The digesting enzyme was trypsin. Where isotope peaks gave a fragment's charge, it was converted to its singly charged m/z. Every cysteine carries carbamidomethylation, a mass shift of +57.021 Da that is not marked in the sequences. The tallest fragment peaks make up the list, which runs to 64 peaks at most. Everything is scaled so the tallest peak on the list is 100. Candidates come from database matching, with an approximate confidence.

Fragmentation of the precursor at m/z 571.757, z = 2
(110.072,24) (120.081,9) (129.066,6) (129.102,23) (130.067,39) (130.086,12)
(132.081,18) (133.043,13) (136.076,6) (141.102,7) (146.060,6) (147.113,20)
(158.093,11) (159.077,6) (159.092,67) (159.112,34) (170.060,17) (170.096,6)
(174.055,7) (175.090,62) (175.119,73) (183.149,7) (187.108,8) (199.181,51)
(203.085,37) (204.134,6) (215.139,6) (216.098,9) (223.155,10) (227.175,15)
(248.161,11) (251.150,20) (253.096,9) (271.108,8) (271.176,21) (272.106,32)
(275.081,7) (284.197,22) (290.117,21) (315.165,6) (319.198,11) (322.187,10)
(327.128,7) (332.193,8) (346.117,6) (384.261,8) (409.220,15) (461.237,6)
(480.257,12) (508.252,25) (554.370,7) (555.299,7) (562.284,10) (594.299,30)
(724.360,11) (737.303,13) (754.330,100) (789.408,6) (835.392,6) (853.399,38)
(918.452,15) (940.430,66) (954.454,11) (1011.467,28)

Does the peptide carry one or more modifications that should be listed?
Modifications to report: none.

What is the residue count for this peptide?
The peptide is 10 residues long.

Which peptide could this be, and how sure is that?
MASVCNASFR
ID confidence: 0.99

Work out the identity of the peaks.
F immonium (120.081), C(cam) immonium (133.043), y1-NH3 (158.093), int. AS (159.077), int. SV-CO (159.112), a2 (175.090), y1 (175.119), int. SV (187.108), b2 (203.085), b3-H2O (272.106), int. CN (275.081), b3 (290.117), y2 (322.187), int. CNA (346.117), y3 (409.220), y4 (480.257), y5 (594.299), y6-NH3 (737.303), y6 (754.330), y7-H2O (835.392), y7 (853.399), y8 (940.430), y9 (1011.467)